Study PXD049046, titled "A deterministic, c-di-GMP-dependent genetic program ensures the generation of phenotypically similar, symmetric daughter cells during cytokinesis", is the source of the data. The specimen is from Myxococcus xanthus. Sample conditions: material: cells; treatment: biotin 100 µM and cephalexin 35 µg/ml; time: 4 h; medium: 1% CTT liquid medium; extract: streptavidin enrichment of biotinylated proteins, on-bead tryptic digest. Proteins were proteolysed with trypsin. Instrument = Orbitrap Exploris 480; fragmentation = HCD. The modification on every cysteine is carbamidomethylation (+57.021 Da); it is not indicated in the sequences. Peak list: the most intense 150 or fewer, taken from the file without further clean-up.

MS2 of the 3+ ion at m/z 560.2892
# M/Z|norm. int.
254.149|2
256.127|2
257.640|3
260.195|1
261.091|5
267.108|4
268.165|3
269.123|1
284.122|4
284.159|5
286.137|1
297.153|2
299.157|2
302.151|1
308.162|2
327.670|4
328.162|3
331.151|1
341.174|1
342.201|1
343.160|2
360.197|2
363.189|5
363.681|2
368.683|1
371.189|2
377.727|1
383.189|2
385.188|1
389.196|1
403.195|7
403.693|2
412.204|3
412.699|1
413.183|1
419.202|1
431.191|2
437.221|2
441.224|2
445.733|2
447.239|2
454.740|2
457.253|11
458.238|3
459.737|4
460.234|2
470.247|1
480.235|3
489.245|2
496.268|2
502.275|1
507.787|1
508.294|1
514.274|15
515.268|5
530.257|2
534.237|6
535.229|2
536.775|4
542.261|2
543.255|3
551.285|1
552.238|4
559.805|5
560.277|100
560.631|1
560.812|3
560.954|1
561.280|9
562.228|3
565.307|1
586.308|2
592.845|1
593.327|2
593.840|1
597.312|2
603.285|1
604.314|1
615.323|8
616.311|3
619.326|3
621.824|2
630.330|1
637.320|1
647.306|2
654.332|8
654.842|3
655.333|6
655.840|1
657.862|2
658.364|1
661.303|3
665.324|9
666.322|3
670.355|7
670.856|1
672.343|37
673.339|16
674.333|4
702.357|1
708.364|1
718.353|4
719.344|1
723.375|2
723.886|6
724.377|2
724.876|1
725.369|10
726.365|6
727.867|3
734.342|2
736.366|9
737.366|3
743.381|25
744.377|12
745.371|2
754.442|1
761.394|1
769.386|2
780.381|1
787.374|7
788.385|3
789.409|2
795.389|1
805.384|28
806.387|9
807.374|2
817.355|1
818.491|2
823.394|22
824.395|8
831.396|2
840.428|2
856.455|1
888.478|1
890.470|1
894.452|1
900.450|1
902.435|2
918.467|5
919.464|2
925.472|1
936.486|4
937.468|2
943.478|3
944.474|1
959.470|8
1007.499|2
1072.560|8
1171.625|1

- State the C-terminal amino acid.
  The residue is arginine (R).

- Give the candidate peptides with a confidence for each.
  EHGLDLASIAGTGPQGR
Match confidence: 0.99

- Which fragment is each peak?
  256.127 internal TGP, 257.640 y5++, 267.108 b2, 299.157 y6-H2O++, 308.162 y6++, 327.670 y7-H2O++, 328.162 y7-NH3++, 360.197 y3, 363.189 y8-H2O++, 363.681 y8-NH3++, 368.683 b7++, 403.195 b8-H2O++, 403.693 b8-H2O++ M+1, 412.204 b8++, 419.202 b4-H2O, 437.221 b4, 457.253 y4, 459.737 b9-H2O++, 460.234 b9-H2O++ M+1, 514.274 y5, 534.237 b5-H2O, 552.238 b5, 597.312 y6-H2O, 615.323 y6, 621.824 y13++, 647.306 b6-H2O, 654.332 y7-H2O, 655.333 y7-H2O M+1, 665.324 b6, 666.322 b6 M+1, 672.343 y7, 708.364 a7, 718.353 b7-H2O, 725.369 y8-H2O, 736.366 b7, 737.366 b7 M+1, 743.381 y8, 744.377 y8 M+1, 805.384 b8-H2O, 806.387 b8-H2O M+1, 823.394 b8, 824.395 b8 M+1, 856.455 y9, 918.467 b9-H2O, 919.464 b9-H2O M+1, 925.472 y10-H2O, 936.486 b9, 943.478 y10, 944.474 y10 M+1, 1007.499 b10
Likely co-fragmented peptide: ILDPAVIGAEHYGVAR [z=3] - 342.201 b3, 565.307 y5, 959.470 y9, 1171.625 y11